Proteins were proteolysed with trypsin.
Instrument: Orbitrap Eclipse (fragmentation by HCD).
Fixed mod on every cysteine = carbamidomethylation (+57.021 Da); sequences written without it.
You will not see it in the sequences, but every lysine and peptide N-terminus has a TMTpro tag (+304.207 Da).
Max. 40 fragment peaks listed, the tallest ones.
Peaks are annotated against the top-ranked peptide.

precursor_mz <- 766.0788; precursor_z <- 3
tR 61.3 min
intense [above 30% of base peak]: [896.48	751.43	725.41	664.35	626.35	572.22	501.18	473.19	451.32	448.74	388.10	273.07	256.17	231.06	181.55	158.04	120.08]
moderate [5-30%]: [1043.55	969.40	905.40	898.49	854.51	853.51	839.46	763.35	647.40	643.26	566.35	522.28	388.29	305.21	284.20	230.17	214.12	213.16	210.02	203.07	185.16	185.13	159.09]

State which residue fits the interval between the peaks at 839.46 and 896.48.
The residue matching the gap of 57.02 is glycine (G), residue mass 57.02.

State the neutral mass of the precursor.
2295.215 Da. Working: subtract the proton mass 1.00728 from the m/z, then multiply by 3.

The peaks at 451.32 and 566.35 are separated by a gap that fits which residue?
Observed difference: 115.03. Matching residue: aspartate (D). Residue mass: 115.03.

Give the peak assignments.
120.08 → F immonium
305.21 → cleaved tag
451.32 → y1
566.35 → y2
626.35 → b3
725.41 → b4
751.43 → y4
839.46 → b5
896.48 → b6
898.49 → y5
1043.55 → b7

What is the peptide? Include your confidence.
SSFVNGFVNAAFGQDK (high)

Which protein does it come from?
26S proteasome non-ATPase regulatory subunit 2 (Psmd2, Q8VDM4), residues 374 to 389.

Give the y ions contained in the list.
y1, y2, y4 and y5.

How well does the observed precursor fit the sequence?
m/z calculated: 766.0788. Resulting error: 0.0 ppm.